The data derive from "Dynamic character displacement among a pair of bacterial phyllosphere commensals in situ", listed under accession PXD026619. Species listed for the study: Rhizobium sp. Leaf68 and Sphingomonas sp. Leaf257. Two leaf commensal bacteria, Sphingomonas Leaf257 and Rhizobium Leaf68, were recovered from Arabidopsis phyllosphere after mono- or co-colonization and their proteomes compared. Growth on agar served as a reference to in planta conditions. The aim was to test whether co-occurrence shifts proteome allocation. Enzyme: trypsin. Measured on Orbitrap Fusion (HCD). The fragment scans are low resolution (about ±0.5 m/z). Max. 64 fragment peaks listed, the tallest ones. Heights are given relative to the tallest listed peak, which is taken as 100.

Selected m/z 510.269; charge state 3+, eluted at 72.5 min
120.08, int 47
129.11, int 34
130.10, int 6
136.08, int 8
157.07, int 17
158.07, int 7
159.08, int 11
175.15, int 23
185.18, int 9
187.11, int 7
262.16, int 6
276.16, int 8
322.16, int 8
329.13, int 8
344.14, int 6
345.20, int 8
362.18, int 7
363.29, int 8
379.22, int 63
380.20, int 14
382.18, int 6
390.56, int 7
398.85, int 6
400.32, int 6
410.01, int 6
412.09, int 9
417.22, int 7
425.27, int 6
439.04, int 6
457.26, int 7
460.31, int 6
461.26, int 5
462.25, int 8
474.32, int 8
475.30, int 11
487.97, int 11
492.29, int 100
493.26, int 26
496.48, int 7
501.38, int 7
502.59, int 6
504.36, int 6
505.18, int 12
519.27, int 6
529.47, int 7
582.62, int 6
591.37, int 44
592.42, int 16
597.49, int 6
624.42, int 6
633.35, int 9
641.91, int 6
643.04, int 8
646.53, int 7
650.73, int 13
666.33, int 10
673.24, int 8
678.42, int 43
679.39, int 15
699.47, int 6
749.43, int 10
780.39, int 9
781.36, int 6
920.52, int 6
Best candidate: FKAN[+0.9840]GFNASVIGFR
Confidence in the match: 95%
Other possibilities: -
PTMs: deamidation on N4
Elemental formula: C71H105N19O19
Calculated monoisotopic mass: 1527.7834 Da
Explained intensity: 60%
Precursor neutral mass: 1527.785 Da
Order not fixed by the main ion series: F1-K2, A3-N4, G5-F6
Annotation: 120.08 = imm. F; 157.07 = y1-18; 175.15 = y1; 276.16 = b2; 322.16 = y2; 329.13 = b3-18; 362.18 = y3-17; 379.22 = y3; 380.20 = y3 iso1; 462.25 = b4; 474.32 = y4-18; 475.30 = y4-17; 492.29 = y4; 493.26 = y4 iso1; 591.37 = y5; 592.42 = y5 iso1; 666.33 = b6; 678.42 = y6; 679.39 = y6 iso1; 749.43 = y7; 780.39 = b7